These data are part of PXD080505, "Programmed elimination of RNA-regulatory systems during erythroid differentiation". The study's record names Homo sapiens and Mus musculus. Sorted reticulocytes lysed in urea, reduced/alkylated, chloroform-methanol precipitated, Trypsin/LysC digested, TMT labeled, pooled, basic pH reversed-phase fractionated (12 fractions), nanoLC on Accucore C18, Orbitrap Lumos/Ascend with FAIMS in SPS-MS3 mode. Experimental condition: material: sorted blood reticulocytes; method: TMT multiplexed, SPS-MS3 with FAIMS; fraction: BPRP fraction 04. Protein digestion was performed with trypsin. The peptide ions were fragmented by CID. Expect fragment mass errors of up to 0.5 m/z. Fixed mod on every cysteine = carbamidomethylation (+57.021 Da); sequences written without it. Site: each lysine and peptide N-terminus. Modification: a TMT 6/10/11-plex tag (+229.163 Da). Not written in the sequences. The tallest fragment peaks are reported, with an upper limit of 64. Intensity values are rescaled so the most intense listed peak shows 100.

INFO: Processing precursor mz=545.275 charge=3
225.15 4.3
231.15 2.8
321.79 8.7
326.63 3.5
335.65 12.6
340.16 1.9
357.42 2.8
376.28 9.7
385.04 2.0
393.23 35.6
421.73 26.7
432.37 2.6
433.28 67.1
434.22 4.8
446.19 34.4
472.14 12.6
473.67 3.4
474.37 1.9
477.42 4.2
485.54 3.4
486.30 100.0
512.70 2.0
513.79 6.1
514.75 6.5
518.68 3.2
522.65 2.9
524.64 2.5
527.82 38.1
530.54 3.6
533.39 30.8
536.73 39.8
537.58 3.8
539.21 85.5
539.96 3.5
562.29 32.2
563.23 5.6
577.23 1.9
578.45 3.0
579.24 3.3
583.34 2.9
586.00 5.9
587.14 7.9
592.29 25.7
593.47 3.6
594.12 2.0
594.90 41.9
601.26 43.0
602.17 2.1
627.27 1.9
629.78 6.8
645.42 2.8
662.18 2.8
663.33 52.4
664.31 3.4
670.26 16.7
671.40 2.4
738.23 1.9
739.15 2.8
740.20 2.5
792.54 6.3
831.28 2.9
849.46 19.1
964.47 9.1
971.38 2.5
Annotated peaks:
  376.28 y1 +K
  433.28 y2 +G
  562.29 y3 +E
  663.33 y4 +T
  792.54 y5 +E
  849.46 y6 +G
  964.47 y7 +D
  594.90 y9++ +SH
  446.19 b2 +TD
  533.39 b3 +S
  670.26 b4 +H
  335.65 b4++
  393.23 b5++ +D
  421.73 b6++ +G
  971.38 b7 +E
  486.30 b7++
  536.73 b8++ +T
  601.26 b9++ +E
  629.78 b10++ +G
  645.42 y4-H2O
  527.82 b8-H2O++
  592.29 b9-H2O++
  539.21 prec-H2O+++
  434.22 y2 13C
  563.23 y3 13C
  664.31 y4 13C
  671.40 b4 13C
Candidate: TDSHDGETEGK (99%)
Elemental formula: C61[13C]8H110N16[15N]2O27; Calculated monoisotopic mass: 1632.7997 Da; Intensity explained: 85%; Bond coverage: 9 of 10; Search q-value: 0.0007; Protein: Docking protein 1 (Dok1, P97465); Protein's organism: Mus musculus; Order not shown by the fragments: T1-D2